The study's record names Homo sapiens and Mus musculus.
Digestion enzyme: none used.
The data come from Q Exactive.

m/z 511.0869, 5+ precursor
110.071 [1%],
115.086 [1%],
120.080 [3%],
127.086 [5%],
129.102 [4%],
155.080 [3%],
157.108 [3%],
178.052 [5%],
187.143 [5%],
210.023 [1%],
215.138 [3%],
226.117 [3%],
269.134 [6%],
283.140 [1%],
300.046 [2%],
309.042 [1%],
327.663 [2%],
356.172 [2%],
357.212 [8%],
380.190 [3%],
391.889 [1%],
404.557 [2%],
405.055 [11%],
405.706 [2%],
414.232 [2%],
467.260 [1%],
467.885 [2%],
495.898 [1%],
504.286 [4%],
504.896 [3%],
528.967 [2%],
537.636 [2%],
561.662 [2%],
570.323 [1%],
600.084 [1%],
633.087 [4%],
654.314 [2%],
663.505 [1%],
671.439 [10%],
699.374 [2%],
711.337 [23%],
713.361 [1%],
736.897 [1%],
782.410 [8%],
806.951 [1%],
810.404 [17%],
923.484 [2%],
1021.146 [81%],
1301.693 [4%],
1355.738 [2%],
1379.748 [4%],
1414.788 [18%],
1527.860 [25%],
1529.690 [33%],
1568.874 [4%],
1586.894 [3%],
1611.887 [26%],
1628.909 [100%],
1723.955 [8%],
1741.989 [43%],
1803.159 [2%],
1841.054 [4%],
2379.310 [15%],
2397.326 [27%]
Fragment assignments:
y5 671.439
y10 1301.693
y11 +L 1414.788
y12 +L 1527.860
y13 +T 1628.909
y14 +L 1741.989
y15 +V 1841.054
y20 2397.326
b2 +GP 155.080
b7 711.337
b7++ 356.172
b8 +V 810.404
b8++ 405.706
b9 +L 923.484
b13 1379.748
y1-H2O 157.108
y11-NH3++ 699.374
y13-NH3 1611.887
y20-H2O 2379.310
a2 127.086
a8 782.410
internal LT-CO 187.143
internal LT 215.138
internal PVREGD 654.314
Candidate: GPVREGDVLTLLESEREARRLR, 0.90
Mods: none
Elemental formula: C107H187N37O35
Protein match: Small ribosomal subunit protein eS28 (RPS28, P62857)
Location: 48-69
Organism: Homo sapiens
Measured neutral mass: 2550.398 Da
Residues whose order the peaks leave open: G1-P2, V3-D7, S14-E17, A18-R22